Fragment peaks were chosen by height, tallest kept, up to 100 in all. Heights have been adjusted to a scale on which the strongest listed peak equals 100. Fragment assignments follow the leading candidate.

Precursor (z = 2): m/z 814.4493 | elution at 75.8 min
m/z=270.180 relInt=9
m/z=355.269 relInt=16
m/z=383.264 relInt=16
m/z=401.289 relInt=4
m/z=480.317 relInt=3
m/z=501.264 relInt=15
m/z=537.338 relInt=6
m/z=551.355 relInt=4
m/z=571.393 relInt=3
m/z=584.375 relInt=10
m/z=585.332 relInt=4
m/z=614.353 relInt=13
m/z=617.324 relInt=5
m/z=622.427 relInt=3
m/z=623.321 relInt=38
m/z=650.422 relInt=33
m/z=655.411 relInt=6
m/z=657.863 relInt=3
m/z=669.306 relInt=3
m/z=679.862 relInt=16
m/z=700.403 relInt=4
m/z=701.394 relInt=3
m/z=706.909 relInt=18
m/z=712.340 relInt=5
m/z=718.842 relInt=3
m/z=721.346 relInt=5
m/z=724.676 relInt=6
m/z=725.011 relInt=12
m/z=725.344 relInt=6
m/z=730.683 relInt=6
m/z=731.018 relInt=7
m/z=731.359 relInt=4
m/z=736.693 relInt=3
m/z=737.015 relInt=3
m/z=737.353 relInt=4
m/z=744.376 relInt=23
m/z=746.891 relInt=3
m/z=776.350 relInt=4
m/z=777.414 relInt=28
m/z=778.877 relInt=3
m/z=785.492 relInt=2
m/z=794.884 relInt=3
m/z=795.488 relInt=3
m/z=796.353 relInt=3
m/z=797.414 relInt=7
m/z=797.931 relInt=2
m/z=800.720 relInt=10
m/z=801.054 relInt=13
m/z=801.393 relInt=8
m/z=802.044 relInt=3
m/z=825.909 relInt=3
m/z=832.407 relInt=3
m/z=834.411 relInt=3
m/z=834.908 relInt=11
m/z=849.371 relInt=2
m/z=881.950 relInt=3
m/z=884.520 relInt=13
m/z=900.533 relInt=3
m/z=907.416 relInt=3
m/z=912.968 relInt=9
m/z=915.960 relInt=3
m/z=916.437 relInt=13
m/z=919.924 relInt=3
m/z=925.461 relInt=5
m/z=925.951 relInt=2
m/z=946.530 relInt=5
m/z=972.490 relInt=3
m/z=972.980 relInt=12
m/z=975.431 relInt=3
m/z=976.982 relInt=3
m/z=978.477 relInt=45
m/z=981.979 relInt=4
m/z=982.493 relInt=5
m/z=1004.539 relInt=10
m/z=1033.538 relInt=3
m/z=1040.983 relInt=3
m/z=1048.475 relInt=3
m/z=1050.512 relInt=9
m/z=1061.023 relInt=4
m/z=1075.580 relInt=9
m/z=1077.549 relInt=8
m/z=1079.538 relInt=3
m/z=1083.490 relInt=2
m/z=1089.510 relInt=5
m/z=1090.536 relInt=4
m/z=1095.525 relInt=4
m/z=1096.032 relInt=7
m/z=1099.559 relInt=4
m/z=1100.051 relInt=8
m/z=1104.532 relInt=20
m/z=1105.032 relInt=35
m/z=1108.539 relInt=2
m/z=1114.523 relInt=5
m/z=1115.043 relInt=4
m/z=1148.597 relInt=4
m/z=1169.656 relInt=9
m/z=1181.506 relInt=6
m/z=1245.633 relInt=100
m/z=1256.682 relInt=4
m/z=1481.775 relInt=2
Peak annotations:
m/z 744.38: y6
m/z 978.48: y8 +YA
m/z 1077.55: y9 +V
m/z 1245.63: y11 +PA
m/z 623.32: y11^2+
m/z 679.86: y12^2+ +L
m/z 270.18: b3 +LGV
m/z 383.26: b4 +L
m/z 480.32: b5 +P
m/z 551.36: b6 +A
m/z 650.42: b7 +V
m/z 884.52: b9 +YA
m/z 1481.78: b14
m/z 355.27: a4
m/z 622.43: a7
Proposed sequence: LGVLPAVYAPEEIEK (0.99)
Mods: none
Chemical formula: C76H122N16O23
Monoisotopic mass: 1626.8869 Da
Mass error: -1.7 ppm
Cleavages seen: 7 of 14
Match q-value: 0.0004
Precursor neutral mass: 1626.884 Da

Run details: Protease used: trypsin. Acquisition: CID on LTQ Orbitrap Velos.